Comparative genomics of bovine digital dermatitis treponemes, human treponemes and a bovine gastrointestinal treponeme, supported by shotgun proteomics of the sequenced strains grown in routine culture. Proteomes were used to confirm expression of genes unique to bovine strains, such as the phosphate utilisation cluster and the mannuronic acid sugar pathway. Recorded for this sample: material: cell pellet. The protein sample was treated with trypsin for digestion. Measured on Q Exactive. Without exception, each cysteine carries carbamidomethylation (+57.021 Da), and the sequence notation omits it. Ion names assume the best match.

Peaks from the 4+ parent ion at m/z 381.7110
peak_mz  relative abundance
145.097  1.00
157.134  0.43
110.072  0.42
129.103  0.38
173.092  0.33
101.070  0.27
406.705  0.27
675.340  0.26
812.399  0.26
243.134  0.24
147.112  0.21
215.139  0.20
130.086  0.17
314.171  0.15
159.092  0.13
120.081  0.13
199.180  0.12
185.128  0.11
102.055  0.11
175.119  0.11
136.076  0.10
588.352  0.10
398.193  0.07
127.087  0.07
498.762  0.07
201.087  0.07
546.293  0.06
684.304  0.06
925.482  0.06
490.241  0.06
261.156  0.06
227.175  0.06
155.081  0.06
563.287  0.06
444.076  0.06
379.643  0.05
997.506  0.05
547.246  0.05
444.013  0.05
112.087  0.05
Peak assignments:
ion	m/z
immonium E	102.06
immonium H	110.07
immonium R-NH3	112.09
y_1-H2O	129.10
y_1-NH3	130.09
a_2	145.10
y_1	147.11
b_2-H2O	155.08
int. AI-CO	157.13
b_2	173.09
int. AI	185.13
int. IL-CO	199.18
int. EA	201.09
int. LE-CO	215.14
int. IL	227.18
int. LE	243.13
y_2	261.16
int. LEA	314.17
y_6-NH3++	398.19
y_6++	406.71
y_8++	498.76
y_4	546.29
y_9++	563.29
y_5	675.34
y_6	812.40
y_7	925.48
Candidate peptides:
- TAILEALHERENK - 0.99
Mods: none; Molecular formula: C65H110N20O22; Calculated mass: 1522.8104 Da; Explained intensity: 80%; Backbone bonds with an ion: 9 of 12; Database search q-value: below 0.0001; Source protein: PTS sugar transporter subunit IIA (fruA, A0A0B7GQS5); Neutral mass: 1522.815 Da